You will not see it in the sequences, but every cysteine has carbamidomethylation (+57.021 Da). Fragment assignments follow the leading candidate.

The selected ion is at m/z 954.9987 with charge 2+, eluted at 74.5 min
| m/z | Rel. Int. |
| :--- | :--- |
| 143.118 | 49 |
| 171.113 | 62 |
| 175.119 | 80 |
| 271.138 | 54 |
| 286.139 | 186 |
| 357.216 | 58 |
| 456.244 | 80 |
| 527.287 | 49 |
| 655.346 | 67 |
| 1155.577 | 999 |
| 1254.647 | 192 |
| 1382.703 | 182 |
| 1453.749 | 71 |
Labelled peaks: y1 +R 175.12 | y10 1155.58 | y11 +V 1254.65 | y12 +Q 1382.70 | y13 +A 1453.75 | b2 +AV 171.11 | b3 +D 286.14 | b5 +VA 456.24 | b6 +A 527.29 | b7 +Q 655.35 | a2 143.12 | AAQ internal 271.14
Candidate: AVDVAAQVPIGTTSNYFR
ID confidence: 0.90
Modified residues: none; Error: +4.6 ppm; Intensity explained: 97%; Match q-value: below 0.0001; Observed mass: 1907.983 Da; Residues the ladder does not order: A1-V2, V4-A5, P9-F17

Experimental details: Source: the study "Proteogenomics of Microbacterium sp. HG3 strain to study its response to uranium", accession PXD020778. The biological source of the sample is Microbacterium sp. Recorded for this sample: strain: HG3. Digestion of the proteins employed trypsin. Tandem mass spectra were obtained on Q Exactive HF.